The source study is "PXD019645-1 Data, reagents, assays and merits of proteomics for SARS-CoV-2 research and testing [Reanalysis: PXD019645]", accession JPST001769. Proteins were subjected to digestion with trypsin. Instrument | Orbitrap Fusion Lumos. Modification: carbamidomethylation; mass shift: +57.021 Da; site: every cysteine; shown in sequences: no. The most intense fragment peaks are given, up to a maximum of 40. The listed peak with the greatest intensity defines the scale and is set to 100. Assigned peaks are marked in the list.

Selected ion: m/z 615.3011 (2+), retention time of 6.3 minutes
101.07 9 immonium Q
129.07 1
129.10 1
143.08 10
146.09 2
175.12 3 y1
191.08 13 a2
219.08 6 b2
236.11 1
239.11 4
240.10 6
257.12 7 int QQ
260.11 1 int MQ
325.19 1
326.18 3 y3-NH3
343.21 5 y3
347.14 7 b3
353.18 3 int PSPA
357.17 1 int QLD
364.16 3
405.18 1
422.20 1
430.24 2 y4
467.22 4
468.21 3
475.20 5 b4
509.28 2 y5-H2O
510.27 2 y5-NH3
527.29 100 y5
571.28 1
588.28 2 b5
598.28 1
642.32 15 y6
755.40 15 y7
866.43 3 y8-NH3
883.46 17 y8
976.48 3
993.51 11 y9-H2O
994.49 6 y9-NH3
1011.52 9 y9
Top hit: SMQQLDPSPAR (almost certain, 99%)
Calculated monoisotopic mass: 1228.5870 Da | Matched intensity: 84% | Backbone bonds with an ion: 8 of 10 | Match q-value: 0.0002 | Measured neutral mass: 1228.588 Da | Stretches of unproven order: S1-M2, P9-A10